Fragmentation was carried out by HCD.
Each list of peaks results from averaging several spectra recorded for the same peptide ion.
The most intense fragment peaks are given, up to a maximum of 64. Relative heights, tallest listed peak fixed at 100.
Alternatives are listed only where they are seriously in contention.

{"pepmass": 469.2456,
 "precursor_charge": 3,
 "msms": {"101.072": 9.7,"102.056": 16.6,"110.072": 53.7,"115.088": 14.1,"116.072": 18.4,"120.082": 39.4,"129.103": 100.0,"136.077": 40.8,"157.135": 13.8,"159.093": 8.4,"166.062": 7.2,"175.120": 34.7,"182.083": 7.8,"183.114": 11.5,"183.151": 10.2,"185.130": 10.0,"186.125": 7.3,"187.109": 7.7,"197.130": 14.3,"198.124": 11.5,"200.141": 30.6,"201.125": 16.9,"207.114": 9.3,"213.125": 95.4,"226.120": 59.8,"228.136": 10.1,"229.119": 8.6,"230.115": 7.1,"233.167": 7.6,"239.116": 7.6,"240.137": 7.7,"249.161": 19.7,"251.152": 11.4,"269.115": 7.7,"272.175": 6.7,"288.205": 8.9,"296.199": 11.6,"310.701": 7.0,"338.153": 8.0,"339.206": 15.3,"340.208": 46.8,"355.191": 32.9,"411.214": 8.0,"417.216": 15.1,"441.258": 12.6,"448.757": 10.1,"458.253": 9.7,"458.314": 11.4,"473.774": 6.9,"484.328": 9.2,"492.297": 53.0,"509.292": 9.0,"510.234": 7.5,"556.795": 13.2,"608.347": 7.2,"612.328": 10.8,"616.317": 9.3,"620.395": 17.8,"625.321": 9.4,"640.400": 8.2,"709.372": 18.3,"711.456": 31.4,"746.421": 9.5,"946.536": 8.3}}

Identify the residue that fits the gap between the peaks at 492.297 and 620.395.
That is a gap of 128.098, so it matches lysine (K) (residue mass 128.095).

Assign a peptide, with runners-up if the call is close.
1) (+43.01)-IHTDFEKGFIR | almost certain

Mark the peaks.
102.06 -> imm E | 110.07 -> imm H | 120.08 -> imm F | 129.10 -> a1 | 175.12 -> y1 | 288.21 -> y2 | 310.70 -> y5^2 | 417.22 -> y10^3 | 448.76 -> y7^2 | 492.30 -> y4 | 510.23 -> b4 | 556.80 -> y9^2 | 616.32 -> b10^2 | 620.40 -> y5 | 625.32 -> y10^2